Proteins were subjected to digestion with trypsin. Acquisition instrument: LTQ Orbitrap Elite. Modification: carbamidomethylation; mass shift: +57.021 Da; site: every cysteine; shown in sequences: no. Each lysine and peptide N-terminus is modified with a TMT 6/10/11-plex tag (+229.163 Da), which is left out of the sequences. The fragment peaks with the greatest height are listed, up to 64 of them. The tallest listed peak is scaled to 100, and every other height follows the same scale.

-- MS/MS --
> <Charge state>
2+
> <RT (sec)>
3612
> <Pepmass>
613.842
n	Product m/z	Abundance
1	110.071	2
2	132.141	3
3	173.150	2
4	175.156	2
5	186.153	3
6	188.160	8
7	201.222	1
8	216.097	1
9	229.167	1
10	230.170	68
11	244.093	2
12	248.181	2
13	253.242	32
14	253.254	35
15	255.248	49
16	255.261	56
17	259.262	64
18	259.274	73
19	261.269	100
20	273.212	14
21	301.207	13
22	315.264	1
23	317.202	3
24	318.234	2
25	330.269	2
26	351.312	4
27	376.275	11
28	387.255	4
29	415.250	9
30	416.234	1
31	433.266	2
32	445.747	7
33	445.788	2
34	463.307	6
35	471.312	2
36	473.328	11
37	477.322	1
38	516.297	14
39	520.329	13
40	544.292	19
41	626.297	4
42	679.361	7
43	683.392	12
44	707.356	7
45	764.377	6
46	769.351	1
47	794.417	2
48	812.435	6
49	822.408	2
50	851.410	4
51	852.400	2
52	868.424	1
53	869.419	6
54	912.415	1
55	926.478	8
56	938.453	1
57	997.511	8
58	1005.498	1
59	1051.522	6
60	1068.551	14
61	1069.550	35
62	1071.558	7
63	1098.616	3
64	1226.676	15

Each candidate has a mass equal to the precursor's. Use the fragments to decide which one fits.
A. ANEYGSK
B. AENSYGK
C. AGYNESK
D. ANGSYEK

Answer A: ANEYGSK. The matched b and y ions number 12 for A, 6 for B, 6 for C and 6 for D.

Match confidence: firm, 99%
Peaks accounted for: 230.17 = tag ion | 544.29 = b_3+ | 1226.68 = precursor+ | 273.21 = a_1+ | 516.30 = a_3+ | 301.21 = b_1+ | 520.33 = y_3+ | 683.39 = y_4+ | 376.28 = y_1+ | 415.25 = b_2+ | 926.48 = y_6+ | 679.36 = a_4+ | 707.36 = b_4+ | 463.31 = y_2+ | 812.44 = y_5+ | 764.38 = b_5+ | 851.41 = b_6+ | 387.26 = a_2+ | 794.42 = y_5-H2O+